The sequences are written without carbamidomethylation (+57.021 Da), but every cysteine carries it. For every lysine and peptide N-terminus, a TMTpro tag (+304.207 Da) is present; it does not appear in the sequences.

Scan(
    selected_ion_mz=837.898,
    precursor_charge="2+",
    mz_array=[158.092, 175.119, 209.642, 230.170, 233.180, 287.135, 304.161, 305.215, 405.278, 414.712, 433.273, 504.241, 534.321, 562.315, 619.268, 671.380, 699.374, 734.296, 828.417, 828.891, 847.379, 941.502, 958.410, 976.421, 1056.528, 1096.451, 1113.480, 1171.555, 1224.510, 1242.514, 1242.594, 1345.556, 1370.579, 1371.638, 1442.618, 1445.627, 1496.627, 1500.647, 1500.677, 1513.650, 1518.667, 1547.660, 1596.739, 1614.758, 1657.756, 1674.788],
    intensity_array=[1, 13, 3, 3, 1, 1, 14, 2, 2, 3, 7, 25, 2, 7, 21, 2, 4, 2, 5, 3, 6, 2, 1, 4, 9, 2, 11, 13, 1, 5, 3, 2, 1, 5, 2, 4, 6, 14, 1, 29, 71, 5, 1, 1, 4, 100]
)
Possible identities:
1) QQ(+0.98)HELDDAEER [high]
Mods: deamidation on Q2; Chemical formula: C62[13C]7H108N18[15N]2O28; Calculated monoisotopic mass: 1673.7817 Da; Share of listed intensity explained: 64%; Cleavages seen: 10 of 10; Neutral mass: 1673.781 Da
Interpreted peaks: 1674.79 parent+, 504.24 y4+, 619.27 y5+, 304.16 y2+, 1171.56 b7+, 175.12 y1+, 1113.48 y9+, 1056.53 b6+, 433.27 b1+, 562.32 b2+, 847.38 y7+, 1371.64 b9+, 1242.51 y10+, 828.42 b4+, 699.37 b3+, 976.42 y8+, 828.89 parent-H2O++, 1242.59 b8+, 671.38 a3+, 534.32 a2+, 734.30 y6+, 405.28 a1+, 305.22 cleaved tag, 1096.45 y9-NH3+, 941.50 b5+, 287.14 y2-NH3+, 158.09 y1-NH3+, 958.41 y8-H2O+, 1500.68 b10+, 1224.51 y10-H2O+

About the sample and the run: The biological material was derived from Python bivittatus. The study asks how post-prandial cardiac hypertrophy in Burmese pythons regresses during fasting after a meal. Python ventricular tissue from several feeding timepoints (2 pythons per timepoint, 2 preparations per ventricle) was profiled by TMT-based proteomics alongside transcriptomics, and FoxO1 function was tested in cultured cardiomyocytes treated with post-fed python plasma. Sample conditions: material: heart ventricle tissue; mixed: pooled feeding timepoints (TMT multiplex). The proteins were cleaved with trypsin. Recorded on Q Exactive HF-X. Fragment peaks have been charge-reduced to 1+ wherever their charge could be determined.